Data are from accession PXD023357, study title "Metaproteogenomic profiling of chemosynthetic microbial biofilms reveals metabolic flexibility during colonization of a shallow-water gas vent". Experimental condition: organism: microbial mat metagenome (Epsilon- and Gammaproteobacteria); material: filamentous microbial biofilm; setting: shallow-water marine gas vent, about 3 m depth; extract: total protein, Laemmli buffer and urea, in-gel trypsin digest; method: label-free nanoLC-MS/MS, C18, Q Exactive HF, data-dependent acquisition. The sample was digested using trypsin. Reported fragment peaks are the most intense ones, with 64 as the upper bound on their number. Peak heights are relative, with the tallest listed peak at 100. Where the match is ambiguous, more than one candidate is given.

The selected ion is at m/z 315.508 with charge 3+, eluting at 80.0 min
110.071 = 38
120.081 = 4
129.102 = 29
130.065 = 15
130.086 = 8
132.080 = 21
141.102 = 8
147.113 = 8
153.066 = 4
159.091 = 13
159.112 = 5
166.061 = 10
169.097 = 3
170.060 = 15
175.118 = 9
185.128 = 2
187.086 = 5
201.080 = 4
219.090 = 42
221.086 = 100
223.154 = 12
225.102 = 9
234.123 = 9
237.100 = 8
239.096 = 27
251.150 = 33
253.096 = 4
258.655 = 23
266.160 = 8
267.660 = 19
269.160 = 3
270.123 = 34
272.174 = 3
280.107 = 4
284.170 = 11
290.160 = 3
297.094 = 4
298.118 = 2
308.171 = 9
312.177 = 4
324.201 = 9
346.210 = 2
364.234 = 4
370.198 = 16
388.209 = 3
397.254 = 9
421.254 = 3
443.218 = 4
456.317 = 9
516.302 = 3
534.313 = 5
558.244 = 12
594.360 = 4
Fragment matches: immonium H = 110.071, y1-18 = 129.102, y1-17 = 130.086, y1 = 147.113, immonium W = 159.091, y2-18 = 266.160, y4(2+) = 267.660, a2 = 270.123, b2-18 = 280.107, y2 = 284.170, b2 = 298.118, y5(2+) = 324.201, internal IHL = 364.234, internal HLH = 388.209, y3 = 397.254, y4-18 = 516.302, y4 = 534.313
Likeliest peptide: (pyro)-QWIHLHK [99%]
Matched intensity: 32%; Bonds covered: 5 of 6